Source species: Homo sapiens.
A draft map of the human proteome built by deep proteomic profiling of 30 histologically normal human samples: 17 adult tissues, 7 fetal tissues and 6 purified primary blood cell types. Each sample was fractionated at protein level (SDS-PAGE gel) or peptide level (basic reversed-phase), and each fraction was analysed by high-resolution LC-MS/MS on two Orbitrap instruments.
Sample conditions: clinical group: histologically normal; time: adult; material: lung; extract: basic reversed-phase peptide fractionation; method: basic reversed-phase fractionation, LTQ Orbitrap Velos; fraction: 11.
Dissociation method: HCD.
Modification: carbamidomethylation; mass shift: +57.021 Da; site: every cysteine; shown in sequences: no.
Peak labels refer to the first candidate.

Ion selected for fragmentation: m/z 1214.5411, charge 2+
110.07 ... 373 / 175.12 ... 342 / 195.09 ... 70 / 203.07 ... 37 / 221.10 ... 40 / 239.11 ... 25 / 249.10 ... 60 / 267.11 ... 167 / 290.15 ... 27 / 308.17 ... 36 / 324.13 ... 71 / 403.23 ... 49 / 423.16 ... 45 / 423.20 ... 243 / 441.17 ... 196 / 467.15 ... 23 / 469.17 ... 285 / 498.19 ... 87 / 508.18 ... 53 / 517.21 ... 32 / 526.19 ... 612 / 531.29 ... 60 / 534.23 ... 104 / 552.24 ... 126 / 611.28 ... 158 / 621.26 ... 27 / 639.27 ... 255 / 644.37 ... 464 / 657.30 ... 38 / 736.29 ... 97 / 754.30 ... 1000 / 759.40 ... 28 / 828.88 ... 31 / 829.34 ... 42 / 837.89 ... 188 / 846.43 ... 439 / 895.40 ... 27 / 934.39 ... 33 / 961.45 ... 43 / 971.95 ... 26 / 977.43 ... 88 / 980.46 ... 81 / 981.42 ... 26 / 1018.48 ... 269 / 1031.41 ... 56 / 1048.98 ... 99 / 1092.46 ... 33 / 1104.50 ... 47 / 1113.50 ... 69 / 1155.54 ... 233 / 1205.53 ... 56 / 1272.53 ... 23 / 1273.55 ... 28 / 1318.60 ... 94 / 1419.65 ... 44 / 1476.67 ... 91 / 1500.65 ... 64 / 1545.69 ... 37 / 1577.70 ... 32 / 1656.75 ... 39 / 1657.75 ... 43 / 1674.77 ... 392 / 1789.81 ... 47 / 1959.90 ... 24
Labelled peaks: {"y1 +R": 175.12, "y2 +D": 290.15, "y3 +L": 403.23, "y4 +Q": 531.29, "y5 +L": 644.37, "y6 +D": 759.40, "y7 +S": 846.43, "y8 +D": 961.45, "y9 +G": 1018.48, "y10 +H": 1155.54, "y11 +Y": 1318.60, "y12 +T": 1419.65, "y13 +G": 1476.67, "y15 +PT": 1674.77, "y15^2": 837.89, "y16 +D": 1789.81, "y16^2": 895.40, "y18 +GI": 1959.90, "y18^2": 980.46, "y19^2 +H": 1048.98, "y20^2 +E": 1113.50, "b2 +SD": 203.07, "b4 +EH": 469.17, "b5 +G": 526.19, "b6 +I": 639.27, "b7 +D": 754.30, "y15-H2O": 1656.75, "y15-NH3": 1657.75, "y15-H2O^2": 828.88, "y20-H2O^2": 1104.50, "b5-H2O": 508.18, "b6-H2O": 621.26, "b7-H2O": 736.29, "b9-H2O": 934.39, "b11-H2O": 1092.46, "a4": 441.17, "a5": 498.19, "a6": 611.28, "precursor-H2O^2": 1205.53, "HG internal": 195.09, "EH-CO internal": 239.11, "EH-H2O internal": 249.10, "EH internal": 267.11, "HGI internal": 308.17, "EHG internal": 324.13, "HGID internal": 423.20, "PTGTYH internal": 657.30, "immonium H": 110.07}
Potential peptides:
1. SDEHGIDPTGTYHGDSDLQLDR (confidence 0.99)
Mods: none; Molecular formula: C100H150N30O41; Calculated monoisotopic mass: 2427.0575 Da; Mass error: +4.2 ppm; Intensity explained: 90%; Bond coverage: 19 of 21; Organism: Homo sapiens; Order not shown by the fragments: S1-D2, P8-T9